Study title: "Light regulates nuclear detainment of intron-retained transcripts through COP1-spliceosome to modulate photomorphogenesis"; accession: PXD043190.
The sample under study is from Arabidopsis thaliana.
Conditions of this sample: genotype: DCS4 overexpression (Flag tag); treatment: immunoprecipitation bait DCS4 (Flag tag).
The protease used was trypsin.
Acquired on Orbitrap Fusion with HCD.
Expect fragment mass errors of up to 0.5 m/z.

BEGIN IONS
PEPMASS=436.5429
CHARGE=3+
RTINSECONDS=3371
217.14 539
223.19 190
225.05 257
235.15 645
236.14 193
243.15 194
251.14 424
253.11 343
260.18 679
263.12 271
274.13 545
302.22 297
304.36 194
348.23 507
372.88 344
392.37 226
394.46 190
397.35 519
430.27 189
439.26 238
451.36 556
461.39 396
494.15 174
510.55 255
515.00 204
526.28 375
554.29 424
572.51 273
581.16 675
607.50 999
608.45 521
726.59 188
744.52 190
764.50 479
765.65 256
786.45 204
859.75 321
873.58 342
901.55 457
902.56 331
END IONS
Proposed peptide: FDWDHPLHLQ (secure, 99%)
Modifications: none
Formula: C62H82N16O16
Precursor mass error: -2.0 ppm
Matched intensity: 41%
Backbone bonds with an ion: 8 of 9
Precursor neutral mass: 1306.607 Da
Termini: one end was not made by the enzyme
Ions assigned:
- 260.18: y2
- 397.35: y3
- 510.55: y4
- 607.50: y5
- 304.36: y5++
- 744.52: y6
- 372.88: y6++
- 859.75: y7
- 430.27: y7++
- 581.16: y9++
- 263.12: b2
- 243.15: y2-NH3
- 235.15: a2
- 608.45: y5 M+1